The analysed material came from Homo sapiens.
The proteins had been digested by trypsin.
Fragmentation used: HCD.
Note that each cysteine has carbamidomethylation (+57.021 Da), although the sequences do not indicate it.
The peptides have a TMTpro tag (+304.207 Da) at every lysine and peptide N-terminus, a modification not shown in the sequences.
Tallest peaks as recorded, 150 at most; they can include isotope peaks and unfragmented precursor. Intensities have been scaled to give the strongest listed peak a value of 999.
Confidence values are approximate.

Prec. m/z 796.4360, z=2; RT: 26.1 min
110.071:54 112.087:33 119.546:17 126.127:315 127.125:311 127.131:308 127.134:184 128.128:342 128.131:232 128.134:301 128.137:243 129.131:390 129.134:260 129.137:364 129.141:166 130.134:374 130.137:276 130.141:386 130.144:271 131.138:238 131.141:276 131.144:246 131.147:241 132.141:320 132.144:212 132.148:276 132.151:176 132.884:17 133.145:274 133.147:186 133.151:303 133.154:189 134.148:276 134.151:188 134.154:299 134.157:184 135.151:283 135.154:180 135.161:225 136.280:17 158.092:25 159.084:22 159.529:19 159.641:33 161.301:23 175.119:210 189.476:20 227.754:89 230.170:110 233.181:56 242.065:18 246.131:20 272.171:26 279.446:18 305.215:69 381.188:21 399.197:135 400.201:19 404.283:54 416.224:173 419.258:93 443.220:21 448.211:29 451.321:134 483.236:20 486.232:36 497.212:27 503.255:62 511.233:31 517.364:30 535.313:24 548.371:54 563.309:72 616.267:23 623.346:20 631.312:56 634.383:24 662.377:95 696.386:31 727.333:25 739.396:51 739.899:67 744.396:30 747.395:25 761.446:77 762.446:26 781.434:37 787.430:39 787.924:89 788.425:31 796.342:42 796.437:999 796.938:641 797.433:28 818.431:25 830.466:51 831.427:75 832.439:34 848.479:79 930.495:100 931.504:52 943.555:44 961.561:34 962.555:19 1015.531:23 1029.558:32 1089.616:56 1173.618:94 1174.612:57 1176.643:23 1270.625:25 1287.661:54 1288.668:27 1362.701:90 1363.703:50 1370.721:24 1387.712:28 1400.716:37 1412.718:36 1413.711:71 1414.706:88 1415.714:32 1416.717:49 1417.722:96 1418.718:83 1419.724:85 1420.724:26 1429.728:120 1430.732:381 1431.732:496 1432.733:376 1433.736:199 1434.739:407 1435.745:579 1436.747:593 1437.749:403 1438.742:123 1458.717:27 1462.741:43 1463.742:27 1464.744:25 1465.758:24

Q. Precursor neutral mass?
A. 1590.857 Da, where the mass equals 2 times (m/z − 1.00728).

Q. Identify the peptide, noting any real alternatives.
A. NGSVVSLQSPGSR
Reliability: firm, 99%
Next best: none

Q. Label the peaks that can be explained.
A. Imm-R-NH3 (112.087), tag reporter (126.127), tag reporter (127.125), tag reporter (127.131), tag reporter (127.134), tag reporter (128.128), tag reporter (128.131), tag reporter (128.134), tag reporter (128.137), tag reporter (129.131), tag reporter (129.134), tag reporter (129.137), tag reporter (129.141), tag reporter (130.134), tag reporter (130.137), tag reporter (130.141), tag reporter (130.144), tag reporter (131.138), tag reporter (131.141), tag reporter (131.144), tag reporter (131.147), tag reporter (132.141), tag reporter (132.144), tag reporter (132.148), tag reporter (132.151), tag reporter (133.145), tag reporter (133.147), tag reporter (133.151), tag reporter (133.154), tag reporter (134.148), tag reporter (134.151), tag reporter (134.154), tag reporter (134.157), tag reporter (135.151), tag reporter (135.154), tag reporter (135.161), y1-NH3 (158.092), y1 (175.119), intact tag (305.215), y4-NH3 (399.197), y4-NH3 iso1 (400.201), y4 (416.224), b1 (419.258), y5-NH3 (486.232), y5 (503.255), a3 (535.313), b3 (563.309), y6 (631.312), a4 (634.383), b4 (662.377), y7 (744.396), b5 (761.446), b5 iso1 (762.446), precursor-H2O²⁺ (787.430), precursor-NH3²⁺ (787.924), precursor-NH3²⁺ iso1 (788.425), precursor²⁺ (796.437), precursor²⁺ iso1 (796.938), precursor²⁺ iso2 (797.433), b6-H2O (830.466), y8 (831.427), b6 (848.479), y9 (930.495), y9 iso1 (931.504), b7-H2O (943.555), b7 (961.561), y10 (1029.558), b8 (1089.616), y12 (1173.618), y12 iso1 (1174.612), b9 (1176.643), b12-NH3 (1400.716)